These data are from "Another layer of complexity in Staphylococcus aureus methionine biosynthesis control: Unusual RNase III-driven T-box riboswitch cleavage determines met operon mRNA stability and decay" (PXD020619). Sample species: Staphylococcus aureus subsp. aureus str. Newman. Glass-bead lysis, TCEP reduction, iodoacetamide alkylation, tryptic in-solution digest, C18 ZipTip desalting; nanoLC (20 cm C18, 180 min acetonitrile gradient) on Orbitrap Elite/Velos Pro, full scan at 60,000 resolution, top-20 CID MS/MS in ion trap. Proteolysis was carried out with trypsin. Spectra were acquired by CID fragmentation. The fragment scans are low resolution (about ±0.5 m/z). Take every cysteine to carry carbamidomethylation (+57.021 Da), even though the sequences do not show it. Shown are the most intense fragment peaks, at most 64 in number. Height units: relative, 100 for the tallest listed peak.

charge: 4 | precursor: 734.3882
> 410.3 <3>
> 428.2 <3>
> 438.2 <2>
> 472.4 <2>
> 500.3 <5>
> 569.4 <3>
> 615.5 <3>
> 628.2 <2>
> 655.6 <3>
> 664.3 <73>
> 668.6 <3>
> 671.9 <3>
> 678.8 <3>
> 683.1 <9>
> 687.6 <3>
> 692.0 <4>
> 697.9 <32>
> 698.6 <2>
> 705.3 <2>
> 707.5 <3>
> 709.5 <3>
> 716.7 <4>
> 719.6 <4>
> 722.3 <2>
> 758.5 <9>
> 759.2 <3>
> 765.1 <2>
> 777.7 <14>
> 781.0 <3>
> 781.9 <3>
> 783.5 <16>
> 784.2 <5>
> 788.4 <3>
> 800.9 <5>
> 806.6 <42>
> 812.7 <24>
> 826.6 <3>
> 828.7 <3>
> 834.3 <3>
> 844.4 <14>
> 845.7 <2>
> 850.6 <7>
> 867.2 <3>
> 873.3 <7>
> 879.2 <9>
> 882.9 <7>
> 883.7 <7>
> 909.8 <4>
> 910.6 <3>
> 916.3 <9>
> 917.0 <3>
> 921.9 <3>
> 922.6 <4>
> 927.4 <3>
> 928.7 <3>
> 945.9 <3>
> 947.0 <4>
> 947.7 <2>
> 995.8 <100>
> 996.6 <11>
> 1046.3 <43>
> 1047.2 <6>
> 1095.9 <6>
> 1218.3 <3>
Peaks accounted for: b5+ 500.3; y17+++ 664.3; y18+++ 697.9; y20-H2O+++ 758.5; y21-H2O+++ 777.7; y13++ 781.0; y21+++ 783.5; y22-H2O+++ 806.6; y22+++ 812.7; b9+ 844.4; y24+++ 879.2; y15++ 882.9; y25-H2O+++ 916.3; b10-H2O+ 927.4; y16++ 947.0; y17++ 995.8; y18++ 1046.3; y22++ 1218.3
Top hit: VAESLSGTVTPQGFFAIIEKPHYDISK
Assignment confidence: firm, 99%
Also possible: n/a
Modified residues: none | Theoretical neutral mass: 2933.5175 Da | Error: +2.1 ppm | Bonds covered: 8 of 26 | Species: Staphylococcus aureus | Neutral mass: 2933.524 Da | Residues whose order the peaks leave open: V1-E3, S4-L5, G7-V9, G13-F14, F15-K27